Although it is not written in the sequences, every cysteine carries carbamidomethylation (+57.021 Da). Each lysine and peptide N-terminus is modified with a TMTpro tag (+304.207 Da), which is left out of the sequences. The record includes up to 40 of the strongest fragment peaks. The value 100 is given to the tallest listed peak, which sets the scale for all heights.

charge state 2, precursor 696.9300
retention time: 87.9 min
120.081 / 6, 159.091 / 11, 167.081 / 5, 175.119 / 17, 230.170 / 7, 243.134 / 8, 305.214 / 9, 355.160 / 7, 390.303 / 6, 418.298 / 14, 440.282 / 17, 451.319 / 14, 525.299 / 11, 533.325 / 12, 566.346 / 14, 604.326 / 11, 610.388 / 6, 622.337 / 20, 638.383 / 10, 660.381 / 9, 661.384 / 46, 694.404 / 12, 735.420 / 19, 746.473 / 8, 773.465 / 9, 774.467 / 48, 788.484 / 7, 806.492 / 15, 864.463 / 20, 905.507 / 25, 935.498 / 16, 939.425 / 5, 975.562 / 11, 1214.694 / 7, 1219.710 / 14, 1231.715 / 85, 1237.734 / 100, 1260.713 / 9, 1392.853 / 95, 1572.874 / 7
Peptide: LTVSTWLLR, 90%
Calculated mass: 1391.8461 Da
Bonds covered: 3 of 8
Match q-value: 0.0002
Source protein: Lysophosphatidic acid receptor 1 (Lpar1, P61794)
Measured neutral mass: 1391.845 Da
Stretches of unproven order: T2-T5, W6-L8
Peak labels: 159.09 Imm-W | 175.12 y1 | 305.21 tag ion | 390.30 a1 | 418.30 b1 | 788.48 b5-H2O | 806.49 b5 | 975.56 y8 | 1392.85 precursor

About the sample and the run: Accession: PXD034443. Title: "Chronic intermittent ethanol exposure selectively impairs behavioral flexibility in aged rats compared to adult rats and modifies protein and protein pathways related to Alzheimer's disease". Sample: Rattus norvegicus. Recorded for this sample: material: hippocampus; time: young adult (8 weeks old at start); tmt mix: ethanol gavage and water gavage rats; fraction: 24. The enzyme used for digestion was trypsin. Acquisition instrument: Q Exactive HF.